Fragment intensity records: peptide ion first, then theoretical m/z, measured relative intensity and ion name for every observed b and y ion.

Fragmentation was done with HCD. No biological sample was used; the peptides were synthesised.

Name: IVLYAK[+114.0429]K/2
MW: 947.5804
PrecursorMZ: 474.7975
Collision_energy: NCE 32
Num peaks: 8
147.113 999 y1
213.160 400 b2
326.244 140 b3
389.251 270 y2
460.288 310 y3
623.351 539 y4
736.435 609 y5
835.504 320 y6

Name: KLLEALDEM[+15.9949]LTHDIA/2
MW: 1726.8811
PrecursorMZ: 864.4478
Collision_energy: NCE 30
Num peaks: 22
242.186 130 b2
355.270 160 b3
455.225 250 y4
484.313 110 b4
555.350 110 b5
556.273 110 y5
637.339 10 b11^2
668.434 130 b6
705.869 110 b12^2
763.382 999 b13^2
783.461 110 b7
816.392 30 y7
819.924 350 b14^2
912.504 40 b8
945.435 60 y8
1059.539 30 b9
1060.462 100 y9
1172.623 40 b10
1173.546 80 y10
1244.583 70 y11
1273.671 60 b11
1373.625 40 y12

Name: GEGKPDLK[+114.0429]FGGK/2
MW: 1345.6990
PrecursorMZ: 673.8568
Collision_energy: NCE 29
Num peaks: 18
147.113 110 y1
187.071 40 b2
204.134 30 y2
261.156 90 y3
372.188 70 b4
408.224 100 y4
488.267 90 y8^2
552.314 70 y9^2
580.825 110 y10^2
584.267 30 b6
645.346 60 y11^2
650.362 60 y5
697.352 40 b7
763.446 110 y6
878.473 60 y7
975.526 999 y8
1086.558 40 b9
1200.601 40 b11

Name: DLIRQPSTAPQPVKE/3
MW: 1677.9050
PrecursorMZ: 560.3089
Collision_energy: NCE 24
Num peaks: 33
148.060 70 y1
229.118 240 b2
236.642 30 y4^2
276.155 190 y2
313.685 50 b5^2
342.202 40 b3
349.198 999 y6^2
362.211 40 b6^2
384.716 120 y7^2
405.727 110 b7^2
435.240 20 y8^2
456.251 70 b8^2
472.277 440 y4
491.769 110 b9^2
498.303 40 b4
527.282 80 y10^2
540.296 20 b10^2
600.335 30 y5
604.325 50 b11^2
626.362 190 b5
652.852 30 b12^2
669.362 210 y12^2
697.388 879 y6
702.386 40 b13^2
725.904 599 y13^2
768.425 100 y7
810.447 50 b7
869.473 190 y8
911.495 100 b8
956.505 20 y9
982.532 340 b9
1053.557 10 y10
1207.643 20 b11